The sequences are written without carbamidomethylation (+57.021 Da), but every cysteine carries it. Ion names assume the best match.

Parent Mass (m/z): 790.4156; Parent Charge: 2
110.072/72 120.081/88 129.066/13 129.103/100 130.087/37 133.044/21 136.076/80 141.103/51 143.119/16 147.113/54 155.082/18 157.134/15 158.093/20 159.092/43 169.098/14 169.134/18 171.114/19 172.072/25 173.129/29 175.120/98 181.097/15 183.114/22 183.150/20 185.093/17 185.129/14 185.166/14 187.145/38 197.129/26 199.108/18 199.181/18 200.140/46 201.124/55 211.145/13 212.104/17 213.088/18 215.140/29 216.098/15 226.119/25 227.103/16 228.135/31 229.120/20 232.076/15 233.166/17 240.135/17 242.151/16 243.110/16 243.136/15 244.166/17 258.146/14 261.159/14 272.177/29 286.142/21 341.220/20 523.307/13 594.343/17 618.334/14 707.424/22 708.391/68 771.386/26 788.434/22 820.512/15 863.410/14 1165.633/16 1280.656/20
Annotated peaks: 175.120 y1 +R | 523.307 y4 +GYK | 594.343 y5 +A | 707.424 y6 +L | 820.512 y7 +I | 1165.633 y10 +SEE | 1280.656 y11 +D | 158.093 y1-NH3 | 272.177 a2 | 242.151 int LAG | 136.076 imm Y | 159.092 imm W
Best candidate: IWDSEEILAGYKR
ID confidence: 0.99
Molecular formula: C72H110N18O22 | Error: +7.9 ppm | Explained intensity: 22% | Backbone bonds with an ion: 7 of 12 | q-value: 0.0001 | Neutral mass: 1578.817 Da | Residues the ladder does not order: I1-W2, S4-E6, G10-K12

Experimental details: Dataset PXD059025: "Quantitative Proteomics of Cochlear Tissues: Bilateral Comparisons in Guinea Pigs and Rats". The study covers Rattus norvegicus and Cavia porcellus. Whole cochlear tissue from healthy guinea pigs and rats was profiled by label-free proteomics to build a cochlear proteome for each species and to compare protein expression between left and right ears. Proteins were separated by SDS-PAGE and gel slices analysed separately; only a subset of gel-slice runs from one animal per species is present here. Conditions of this sample: run type: fraction series; material: cochlea (whole tissue); health: healthy; extract: SDS-PAGE in-gel trypsin digest; fraction: gel slice 4. Protein digestion was performed with trypsin. Instrument: Q Exactive, HCD.